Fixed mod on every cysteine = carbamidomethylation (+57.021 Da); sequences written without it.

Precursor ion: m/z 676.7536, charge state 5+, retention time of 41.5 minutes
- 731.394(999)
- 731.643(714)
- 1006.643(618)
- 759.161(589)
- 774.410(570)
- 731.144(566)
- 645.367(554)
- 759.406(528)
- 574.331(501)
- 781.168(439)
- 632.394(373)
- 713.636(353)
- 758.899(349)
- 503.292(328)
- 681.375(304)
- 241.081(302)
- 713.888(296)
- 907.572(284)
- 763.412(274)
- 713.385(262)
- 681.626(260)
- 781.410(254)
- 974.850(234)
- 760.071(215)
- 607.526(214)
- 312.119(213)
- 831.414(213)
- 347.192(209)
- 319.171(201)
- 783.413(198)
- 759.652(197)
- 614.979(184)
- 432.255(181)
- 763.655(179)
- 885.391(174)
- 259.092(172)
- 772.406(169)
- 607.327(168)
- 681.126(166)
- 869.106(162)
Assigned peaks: 319.171 y3 +GSR, 432.255 y4 +L, 503.292 y5 +A, 574.331 y6 +A, 645.367 y7 +A, 774.410 y8 +E, 259.092 b2 +EE, 241.081 b2-H2O, 312.119 b3-H2O
Interpretation: EEAQAEIEQYRLQREKEFKAKEAAALGSR with an M+1 precursor
Chance of being right: 0.90
Mods: none; Intensity explained: 23%; Organism: Homo sapiens; Order not shown by the fragments: A3-K21, G27-R29

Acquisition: The material is from Homo sapiens. Sample conditions: clinical group: rheumatoid arthritis; material: CD14+ monocytes; method: LC-MS/MS Q Exactive. The proteins had been digested by trypsin. Fragmentation mode: HCD.